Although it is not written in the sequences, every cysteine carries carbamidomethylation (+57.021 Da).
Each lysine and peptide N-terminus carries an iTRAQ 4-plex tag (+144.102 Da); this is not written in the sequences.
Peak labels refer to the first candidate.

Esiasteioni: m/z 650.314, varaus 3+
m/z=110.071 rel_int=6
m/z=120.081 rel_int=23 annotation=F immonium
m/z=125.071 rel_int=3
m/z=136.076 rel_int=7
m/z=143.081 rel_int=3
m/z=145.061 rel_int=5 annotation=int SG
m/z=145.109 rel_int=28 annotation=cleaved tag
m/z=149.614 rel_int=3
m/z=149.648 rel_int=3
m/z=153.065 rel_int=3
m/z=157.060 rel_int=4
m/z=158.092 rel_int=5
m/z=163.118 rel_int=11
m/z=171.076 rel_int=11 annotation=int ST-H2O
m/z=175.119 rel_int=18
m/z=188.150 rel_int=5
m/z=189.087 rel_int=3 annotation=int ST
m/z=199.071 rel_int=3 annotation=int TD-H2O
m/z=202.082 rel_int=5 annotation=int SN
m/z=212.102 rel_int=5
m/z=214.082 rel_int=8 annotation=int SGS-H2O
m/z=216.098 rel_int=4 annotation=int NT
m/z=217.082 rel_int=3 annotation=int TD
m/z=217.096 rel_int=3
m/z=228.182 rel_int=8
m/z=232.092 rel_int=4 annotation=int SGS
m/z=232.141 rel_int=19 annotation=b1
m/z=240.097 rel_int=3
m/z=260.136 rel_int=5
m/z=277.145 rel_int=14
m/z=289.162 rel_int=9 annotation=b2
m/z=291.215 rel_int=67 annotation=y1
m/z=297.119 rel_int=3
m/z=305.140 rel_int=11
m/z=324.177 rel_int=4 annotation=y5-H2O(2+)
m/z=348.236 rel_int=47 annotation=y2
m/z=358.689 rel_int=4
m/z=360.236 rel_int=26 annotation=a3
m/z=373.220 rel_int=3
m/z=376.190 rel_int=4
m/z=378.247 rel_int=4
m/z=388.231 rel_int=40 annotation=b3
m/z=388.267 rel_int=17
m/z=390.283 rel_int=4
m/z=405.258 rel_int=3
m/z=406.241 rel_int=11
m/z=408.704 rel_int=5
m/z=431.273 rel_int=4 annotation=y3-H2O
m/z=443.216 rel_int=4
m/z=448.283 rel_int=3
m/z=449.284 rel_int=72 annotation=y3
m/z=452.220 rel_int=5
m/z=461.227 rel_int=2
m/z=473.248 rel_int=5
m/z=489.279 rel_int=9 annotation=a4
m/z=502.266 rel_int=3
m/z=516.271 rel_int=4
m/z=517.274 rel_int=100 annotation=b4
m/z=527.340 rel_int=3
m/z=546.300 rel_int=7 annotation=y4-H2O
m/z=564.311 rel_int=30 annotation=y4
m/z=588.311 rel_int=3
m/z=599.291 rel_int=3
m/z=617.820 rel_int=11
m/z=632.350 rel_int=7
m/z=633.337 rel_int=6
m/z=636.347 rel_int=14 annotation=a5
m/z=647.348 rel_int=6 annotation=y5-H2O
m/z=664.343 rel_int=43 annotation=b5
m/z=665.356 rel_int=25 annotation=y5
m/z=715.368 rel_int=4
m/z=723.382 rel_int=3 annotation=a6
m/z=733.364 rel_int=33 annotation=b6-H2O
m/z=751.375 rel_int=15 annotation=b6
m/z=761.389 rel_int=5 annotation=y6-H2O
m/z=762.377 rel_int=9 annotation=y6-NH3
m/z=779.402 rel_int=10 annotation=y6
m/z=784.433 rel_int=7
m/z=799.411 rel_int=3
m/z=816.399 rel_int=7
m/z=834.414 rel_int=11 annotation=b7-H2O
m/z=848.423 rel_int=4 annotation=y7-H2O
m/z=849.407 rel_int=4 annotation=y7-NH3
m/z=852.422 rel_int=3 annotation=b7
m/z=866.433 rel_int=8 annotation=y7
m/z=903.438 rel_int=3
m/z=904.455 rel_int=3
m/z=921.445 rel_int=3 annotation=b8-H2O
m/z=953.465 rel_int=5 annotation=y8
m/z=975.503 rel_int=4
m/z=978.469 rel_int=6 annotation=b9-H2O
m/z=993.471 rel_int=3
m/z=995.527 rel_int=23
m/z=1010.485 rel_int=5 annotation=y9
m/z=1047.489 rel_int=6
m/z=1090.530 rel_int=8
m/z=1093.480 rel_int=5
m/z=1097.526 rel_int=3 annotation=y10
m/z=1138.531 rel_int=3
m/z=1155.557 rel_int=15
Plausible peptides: {"SGVEFSTSGSSNTDTGK": "almost certain, 99%"}
Formula: C74[13C]6H129N21[15N]2O33 | Theoretical neutral mass: 1947.9265 Da | Share of listed intensity explained: 69% | Neutral mass: 1947.920 Da | Peptide ends: one end was not made by the enzyme

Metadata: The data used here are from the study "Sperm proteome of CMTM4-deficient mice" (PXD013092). The sample under study is from Mus musculus. Protease: trypsin. Measurements were performed with Q Exactive as the instrument.